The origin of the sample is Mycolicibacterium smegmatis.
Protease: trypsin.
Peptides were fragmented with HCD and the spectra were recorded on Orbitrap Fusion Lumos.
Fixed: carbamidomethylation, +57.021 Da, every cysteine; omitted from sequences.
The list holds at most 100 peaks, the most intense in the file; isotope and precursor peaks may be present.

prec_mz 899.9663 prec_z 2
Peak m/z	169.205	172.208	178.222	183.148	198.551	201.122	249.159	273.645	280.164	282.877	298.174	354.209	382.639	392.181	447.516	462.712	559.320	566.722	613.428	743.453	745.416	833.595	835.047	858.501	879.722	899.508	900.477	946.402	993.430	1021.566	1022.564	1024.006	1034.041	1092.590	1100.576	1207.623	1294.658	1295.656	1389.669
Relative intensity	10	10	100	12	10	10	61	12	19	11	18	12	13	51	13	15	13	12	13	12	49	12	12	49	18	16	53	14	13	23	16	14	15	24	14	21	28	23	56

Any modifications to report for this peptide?
No, there is none to report.

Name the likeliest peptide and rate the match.
YIDLSDAYLSVAEALR
Reliability: 99%

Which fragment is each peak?
a2+ 249.159, b3+ 392.181, y8+ 858.501, y7+ 745.416, y12+ 1294.658, y10+ 1092.590, y9+ 1021.566, y12+ isotope 1295.656, y11+ 1207.623, y9+ isotope 1022.564, y5+ 559.320, int LS 201.122

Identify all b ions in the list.
b3.

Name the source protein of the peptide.
CTP synthase (pyrG, A0QYQ7), residues 313 to 328.

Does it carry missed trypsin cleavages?
Missed sites: 0.

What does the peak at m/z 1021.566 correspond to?
m/z 1021.566: y9+, the last 9 residues (YLSVAEALR), charge 1+.